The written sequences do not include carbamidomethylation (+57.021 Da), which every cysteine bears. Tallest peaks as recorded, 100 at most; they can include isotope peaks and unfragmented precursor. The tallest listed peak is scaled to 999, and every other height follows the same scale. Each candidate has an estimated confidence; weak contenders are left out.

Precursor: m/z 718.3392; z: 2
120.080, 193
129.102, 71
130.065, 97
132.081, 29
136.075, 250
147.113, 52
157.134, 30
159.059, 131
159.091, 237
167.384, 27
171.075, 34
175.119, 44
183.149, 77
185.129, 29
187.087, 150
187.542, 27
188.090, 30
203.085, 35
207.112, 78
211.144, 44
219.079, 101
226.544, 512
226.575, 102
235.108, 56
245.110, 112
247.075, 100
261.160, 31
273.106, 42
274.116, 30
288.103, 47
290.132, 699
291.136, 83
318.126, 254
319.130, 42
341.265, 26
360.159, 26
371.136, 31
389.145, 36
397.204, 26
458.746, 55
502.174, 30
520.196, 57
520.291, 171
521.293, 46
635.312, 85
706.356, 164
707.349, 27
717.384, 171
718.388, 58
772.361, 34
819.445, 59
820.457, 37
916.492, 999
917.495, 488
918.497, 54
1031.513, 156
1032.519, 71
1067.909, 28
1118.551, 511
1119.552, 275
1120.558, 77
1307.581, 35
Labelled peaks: y1 (175.119), y4 (520.291), y5 (635.312), y6 (706.356), y7 (819.445), y8 (916.492), y8++ (458.746), y9 (1031.513), y10 (1118.551), b2 (318.126), b4 (520.196), b4-H2O (502.174), a2 (290.132), int(IA-CO) (157.134), int(PI-CO) (183.149), int(IA) (185.129), int(PI) (211.144), int(DM-CO) (219.079), int(DM) (247.075), int(WS) (274.116), int(DML) (360.159), int(WSD-H2O) (371.136), int(WSD) (389.145), imm W (159.091), a2 M+1 (291.136), b2 M+1 (319.130), y4 M+1 (521.293), y8 M+1 (917.495), y8 M+2 (918.497), y9 M+1 (1032.519), y10 M+1 (1119.552), y10 M+2 (1120.558)
First choice: MWSDPIADMLTR
ID confidence: almost certain, 99%
Modifications: none
Chemical formula: C62H98N16O19S2
Mass error: +0.2 ppm
Bonds covered: 8 of 11
Organism: Fervidobacterium changbaicum

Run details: Organism of origin: Fervidobacterium changbaicum. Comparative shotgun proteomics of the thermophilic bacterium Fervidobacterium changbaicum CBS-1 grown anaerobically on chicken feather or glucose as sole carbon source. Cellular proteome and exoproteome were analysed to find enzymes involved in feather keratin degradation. Recorded for this sample: strain: CBS-1; genome: CP026721. Proteolysis: trypsin. The experiment used Orbitrap Exploris 480 as its mass spectrometer.